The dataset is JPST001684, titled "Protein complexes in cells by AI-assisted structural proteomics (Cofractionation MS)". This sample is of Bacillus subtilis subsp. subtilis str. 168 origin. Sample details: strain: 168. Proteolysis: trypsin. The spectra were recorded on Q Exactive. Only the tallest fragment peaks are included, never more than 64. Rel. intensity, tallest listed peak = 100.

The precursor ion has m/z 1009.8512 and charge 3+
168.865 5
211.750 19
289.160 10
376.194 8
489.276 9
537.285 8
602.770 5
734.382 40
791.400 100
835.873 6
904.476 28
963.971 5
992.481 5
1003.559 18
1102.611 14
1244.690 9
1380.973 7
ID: LHSAQPTAGESYELDAIAAVVLGGTSLSGGR 0.90
PTMs: none | Chemical formula: C130H211N37O46 | Theoretical neutral mass: 3026.5309 Da | Precursor mass error: +0.3 ppm | From protein: Ribose import permease protein RbsC (rbsC, P36948) | Organism: Bacillus subtilis | Observed mass: 3026.532 Da
Explained peaks: 289.160 y_3, 376.194 y_4, 489.276 y_5, 734.382 y_8, 791.400 y_9, 904.476 y_10, 1003.559 y_11, 1102.611 y_12, 1244.690 y_14, 537.285 b_5, 992.481 b_10, 835.873 b_16 2+